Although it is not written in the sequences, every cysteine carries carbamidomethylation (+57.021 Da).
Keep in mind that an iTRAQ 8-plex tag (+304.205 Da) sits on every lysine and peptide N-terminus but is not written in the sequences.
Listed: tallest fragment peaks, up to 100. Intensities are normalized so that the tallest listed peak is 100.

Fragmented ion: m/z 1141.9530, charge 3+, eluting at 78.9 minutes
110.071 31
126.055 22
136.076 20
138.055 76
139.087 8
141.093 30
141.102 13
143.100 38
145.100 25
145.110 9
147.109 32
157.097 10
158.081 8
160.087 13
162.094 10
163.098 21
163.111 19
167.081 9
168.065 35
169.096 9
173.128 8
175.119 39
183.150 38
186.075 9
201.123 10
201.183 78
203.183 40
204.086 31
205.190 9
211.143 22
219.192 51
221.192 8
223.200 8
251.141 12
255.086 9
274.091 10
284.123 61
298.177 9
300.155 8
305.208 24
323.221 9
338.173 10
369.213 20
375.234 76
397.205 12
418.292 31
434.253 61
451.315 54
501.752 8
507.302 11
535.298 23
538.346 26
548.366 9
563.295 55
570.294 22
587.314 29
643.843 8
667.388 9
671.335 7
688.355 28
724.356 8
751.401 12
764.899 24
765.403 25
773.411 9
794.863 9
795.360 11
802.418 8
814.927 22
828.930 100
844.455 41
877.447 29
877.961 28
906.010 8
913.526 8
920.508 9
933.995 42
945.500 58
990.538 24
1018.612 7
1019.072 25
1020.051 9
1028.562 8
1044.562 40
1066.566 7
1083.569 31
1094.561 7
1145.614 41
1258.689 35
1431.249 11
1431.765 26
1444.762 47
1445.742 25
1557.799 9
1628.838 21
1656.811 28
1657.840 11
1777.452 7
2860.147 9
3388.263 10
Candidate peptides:
- EEPPRPEFLEQPLLGELTVTGVTPDSLR - 0.99
Chemical formula: C146[13C]7H247N38[15N]O49
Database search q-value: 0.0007
Source protein: Tenascin-X (TNXB, P22105)
Location: 1251-1278
Taxon: Homo sapiens
Labelled peaks:
m/z 175.119: y1 +R
m/z 375.234: y3 +SL
m/z 587.314: y5 +PD
m/z 688.355: y6 +T
m/z 844.455: y8 +GV
m/z 945.500: y9 +T
m/z 1044.562: y10 +V
m/z 1145.614: y11 +T
m/z 1258.689: y12 +L
m/z 1444.762: y14 +GE
m/z 1431.249: y26²⁺
m/z 434.253: b1 +E
m/z 563.295: b2 +E
m/z 570.294: b7²⁺
m/z 643.843: b8²⁺ +F
m/z 764.899: b10²⁺ +LE
m/z 828.930: b11²⁺ +Q
m/z 877.447: b12²⁺ +P
m/z 933.995: b13²⁺ +L
m/z 990.538: b14²⁺ +L
m/z 1083.569: b16²⁺ +GE
m/z 671.335: y6-NH3
m/z 535.298: a2
m/z 298.177: int VTP
m/z 300.155: int LGE
m/z 765.403: b10²⁺ isotope

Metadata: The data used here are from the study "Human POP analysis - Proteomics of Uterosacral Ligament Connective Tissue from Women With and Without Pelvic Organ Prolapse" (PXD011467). In terms of species, the sample is from Homo sapiens. The sample: material: uterosacral ligament connective tissue. The protease here was trypsin. Instrument for these spectra: Q Exactive.